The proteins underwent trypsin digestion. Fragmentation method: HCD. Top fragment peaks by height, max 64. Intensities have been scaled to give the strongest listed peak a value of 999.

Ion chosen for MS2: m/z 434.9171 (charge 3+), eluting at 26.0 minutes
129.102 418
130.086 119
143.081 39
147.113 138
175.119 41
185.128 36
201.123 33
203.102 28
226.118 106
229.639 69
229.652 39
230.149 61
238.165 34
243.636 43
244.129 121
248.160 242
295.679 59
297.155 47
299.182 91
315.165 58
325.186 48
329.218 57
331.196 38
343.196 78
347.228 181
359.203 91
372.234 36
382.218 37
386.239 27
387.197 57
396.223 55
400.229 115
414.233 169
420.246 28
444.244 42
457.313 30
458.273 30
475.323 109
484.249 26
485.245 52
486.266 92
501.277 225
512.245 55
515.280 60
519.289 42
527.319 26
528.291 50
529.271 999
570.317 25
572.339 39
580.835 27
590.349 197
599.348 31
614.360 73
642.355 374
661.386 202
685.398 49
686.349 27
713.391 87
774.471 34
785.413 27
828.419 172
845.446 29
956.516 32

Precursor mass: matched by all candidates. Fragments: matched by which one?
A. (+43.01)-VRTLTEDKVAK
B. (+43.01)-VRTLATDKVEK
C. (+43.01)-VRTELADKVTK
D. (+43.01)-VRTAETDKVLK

(+43.01)-VRTELADKVTK, option C.

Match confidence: firm, 99%
Fragment ions: 129.102 y(1)-H2O, 130.086 y(1)-NH3, 143.081 b(1), 147.113 y(1), 185.128 internal-LA, 201.123 internal-VT, 229.652 y(4)-NH3++, 230.149 y(2)-H2O, 238.165 y(4)++, 244.129 internal-DK, 248.160 y(2), 295.679 y(5)++, 299.182 b(2), 315.165 internal-ADK, 329.218 y(3)-H2O, 331.196 y(6)++, 343.196 internal-DKV, 347.228 y(3), 372.234 a(3), 382.218 b(3)-H2O, 387.197 internal-RTE, 400.229 b(3), 414.233 internal-ADKV, 444.244 internal-DKVT, 457.313 y(4)-H2O, 475.323 y(4), 501.277 a(4), 512.245 b(4)-NH3, 519.289 b(9)-H2O++, 528.291 b(9)++, 529.271 b(4), 572.339 y(5)-H2O, 580.835 y(10)++, 590.349 y(5), 614.360 a(5), 642.355 b(5), 661.386 y(6), 685.398 a(6), 713.391 b(6), 774.471 y(7), 828.419 b(7), 956.516 b(8)